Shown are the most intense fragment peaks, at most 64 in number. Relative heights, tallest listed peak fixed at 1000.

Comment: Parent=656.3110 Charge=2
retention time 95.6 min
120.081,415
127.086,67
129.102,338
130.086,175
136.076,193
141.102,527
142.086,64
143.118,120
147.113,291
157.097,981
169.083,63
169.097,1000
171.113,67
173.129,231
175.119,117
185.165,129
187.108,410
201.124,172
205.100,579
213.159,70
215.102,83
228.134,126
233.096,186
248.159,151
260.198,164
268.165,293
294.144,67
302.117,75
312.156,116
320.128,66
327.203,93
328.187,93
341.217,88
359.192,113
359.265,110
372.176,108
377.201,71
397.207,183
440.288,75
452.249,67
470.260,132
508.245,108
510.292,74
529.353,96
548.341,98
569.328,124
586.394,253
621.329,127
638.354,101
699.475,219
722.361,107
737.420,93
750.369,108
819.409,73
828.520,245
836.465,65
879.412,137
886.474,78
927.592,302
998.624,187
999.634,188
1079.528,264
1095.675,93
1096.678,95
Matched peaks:
mz,ion
129.102,y1-18
130.086,y1-17
147.113,y1
205.100,a2
233.096,b2
248.159,y2
302.117,b3-18
320.128,b3
359.192,y3-18
372.176,internal LEE
377.201,y3
508.245,y4
621.329,y5
750.369,y6
879.412,y7
1079.528,y9
Sequence: TMSLEELMETK
P(correct): 99%
Also possible: none
Modifications: none | Mass error: -1.8 ppm | Share of listed intensity explained: 25% | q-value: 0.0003 | Measured neutral mass: 1310.607 Da
Probable co-eluting peptide: DVPAVELGAVVIK, charge 2, m/z 655.39; its peaks: b2 215.102, y2 260.198, b3 312.156, y3 359.265, y6 586.394, y7 699.475, y8 828.520, y9 927.592, y10 998.624, y11 1095.675

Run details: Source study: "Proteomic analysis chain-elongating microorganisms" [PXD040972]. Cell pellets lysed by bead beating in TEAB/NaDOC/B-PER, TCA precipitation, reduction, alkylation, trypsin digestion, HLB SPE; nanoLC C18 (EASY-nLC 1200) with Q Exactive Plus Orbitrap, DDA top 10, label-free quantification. Sample details: organism: Clostridium kluyveri-dominated enrichment culture; material: cell pellet; medium: mineral medium. Cleaved with trypsin. Peptide fragmentation: HCD.